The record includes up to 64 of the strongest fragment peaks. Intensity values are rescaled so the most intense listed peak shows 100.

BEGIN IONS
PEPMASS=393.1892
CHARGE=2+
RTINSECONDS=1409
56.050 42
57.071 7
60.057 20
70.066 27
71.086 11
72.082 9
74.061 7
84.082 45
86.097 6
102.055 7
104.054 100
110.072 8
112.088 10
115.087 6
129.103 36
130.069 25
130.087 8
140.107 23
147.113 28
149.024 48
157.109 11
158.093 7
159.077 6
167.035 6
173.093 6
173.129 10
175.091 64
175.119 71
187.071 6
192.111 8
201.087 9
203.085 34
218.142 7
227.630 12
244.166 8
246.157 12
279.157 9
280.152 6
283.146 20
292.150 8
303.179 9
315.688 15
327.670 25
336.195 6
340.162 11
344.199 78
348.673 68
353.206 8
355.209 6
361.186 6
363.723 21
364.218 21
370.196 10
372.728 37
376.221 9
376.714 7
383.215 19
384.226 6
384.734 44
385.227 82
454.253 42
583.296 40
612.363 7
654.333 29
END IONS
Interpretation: MAEAHAR
P(correct): 99%
PTMs: none | Formula: C31H52N12O10S | Backbone bonds with an ion: 6 of 6 | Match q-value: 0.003 | Protein's organism: Homo sapiens | Residues whose order the peaks leave open: none
Assigned peaks:
104.054 → Imm-M
175.119 → y1
175.091 → a2
454.253 → y4
583.296 → y5
203.085 → b2
654.333 → y6
327.670 → y6²⁺
283.146 → y5-H2O²⁺
383.215 → y3
246.157 → y2
227.630 → y4²⁺
157.109 → y1-H2O
112.088 → Imm-R-NH3
292.150 → y5²⁺
110.072 → Imm-H
102.055 → Imm-E
158.093 → y1-NH3

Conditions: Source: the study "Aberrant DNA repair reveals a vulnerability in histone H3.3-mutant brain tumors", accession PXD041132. Sample species: Homo sapiens. Conditions of this sample: strain: U2OS; material: cells (histone gel bands from total extract). Proteins were digested with trypsin. Which instrument and fragmentation? Q Exactive HF and HCD.